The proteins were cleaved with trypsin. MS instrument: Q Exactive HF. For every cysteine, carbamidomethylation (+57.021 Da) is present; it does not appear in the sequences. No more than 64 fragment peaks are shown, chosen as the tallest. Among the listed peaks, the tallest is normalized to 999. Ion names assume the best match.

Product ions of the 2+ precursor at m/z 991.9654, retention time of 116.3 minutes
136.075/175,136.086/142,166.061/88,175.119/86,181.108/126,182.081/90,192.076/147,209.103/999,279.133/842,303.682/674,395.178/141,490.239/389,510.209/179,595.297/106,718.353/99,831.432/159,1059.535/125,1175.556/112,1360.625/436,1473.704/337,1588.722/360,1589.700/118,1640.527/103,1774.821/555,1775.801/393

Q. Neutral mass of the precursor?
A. 1981.916 Da [(m/z − 1.00728) × 2].

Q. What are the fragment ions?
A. y1 (175.12) | a2 (181.11) | b2 (209.10) | b3 (395.18) | y3 (490.24) | b4 (510.21) | y5 (718.35) | y6 (831.43) | y8 (1059.54) | y11 (1360.63) | y12 (1473.70) | y13 (1588.72) | y14 (1774.82)

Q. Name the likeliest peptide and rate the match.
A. AHWDLGEDLDILDWER
Reliability: 99%

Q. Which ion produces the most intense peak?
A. m/z 209.103 is assigned as b2, that is, the first 2 residues (AH), charge 1+.

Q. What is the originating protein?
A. Serine--tRNA ligase (serS, Q8DSB7), residues 139 to 154.

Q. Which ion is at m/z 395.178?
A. The peak at m/z 395.178 belongs to b3, i.e. the first 3 residues (AHW), charge 1+.